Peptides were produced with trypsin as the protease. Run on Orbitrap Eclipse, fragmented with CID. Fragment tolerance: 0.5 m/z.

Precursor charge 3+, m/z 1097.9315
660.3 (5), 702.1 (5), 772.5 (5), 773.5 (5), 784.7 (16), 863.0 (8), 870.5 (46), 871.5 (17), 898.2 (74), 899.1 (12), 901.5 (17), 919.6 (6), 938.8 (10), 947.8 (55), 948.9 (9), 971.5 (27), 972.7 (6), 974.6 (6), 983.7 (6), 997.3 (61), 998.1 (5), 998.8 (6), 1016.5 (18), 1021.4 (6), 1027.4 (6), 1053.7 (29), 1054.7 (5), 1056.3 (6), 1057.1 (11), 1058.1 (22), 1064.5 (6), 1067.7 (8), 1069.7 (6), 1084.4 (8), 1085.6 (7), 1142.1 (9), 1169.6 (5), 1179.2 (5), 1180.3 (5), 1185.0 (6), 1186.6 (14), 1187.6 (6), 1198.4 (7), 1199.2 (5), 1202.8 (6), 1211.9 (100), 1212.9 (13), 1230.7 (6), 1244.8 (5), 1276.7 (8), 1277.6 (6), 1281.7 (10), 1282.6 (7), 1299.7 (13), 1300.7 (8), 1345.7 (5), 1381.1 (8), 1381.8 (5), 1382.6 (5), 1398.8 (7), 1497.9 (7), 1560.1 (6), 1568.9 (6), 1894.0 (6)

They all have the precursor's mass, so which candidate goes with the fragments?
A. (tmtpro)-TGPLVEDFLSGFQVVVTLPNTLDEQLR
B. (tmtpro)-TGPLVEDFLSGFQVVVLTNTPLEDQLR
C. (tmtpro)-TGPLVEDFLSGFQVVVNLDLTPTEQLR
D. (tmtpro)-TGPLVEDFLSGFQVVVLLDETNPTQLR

Option B. Matched b and y ions: 13 for A, 15 for B, 9 for C and 10 for D.

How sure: 0.99
Fragment matches: [(660.3, "y5"), (772.5, "b5"), (773.5, "y6"), (863.0, "y15²⁺"), (870.5, "y7"), (871.5, "y7 M+1"), (898.2, "b14²⁺"), (901.5, "b6"), (938.8, "b15-H2O²⁺"), (947.8, "b15²⁺"), (971.5, "y8"), (997.3, "b16²⁺"), (1016.5, "b7"), (1053.7, "b17²⁺"), (1169.6, "y10-NH3"), (1186.6, "y10"), (1187.6, "y10 M+1"), (1202.8, "b20-H2O²⁺"), (1211.9, "b20²⁺"), (1276.7, "b9"), (1277.6, "b9 M+1"), (1281.7, "y11-H2O"), (1299.7, "y11"), (1300.7, "y11 M+1"), (1345.7, "b10-H2O"), (1381.1, "b23²⁺"), (1398.8, "y12"), (1497.9, "y13"), (1894.0, "b15")]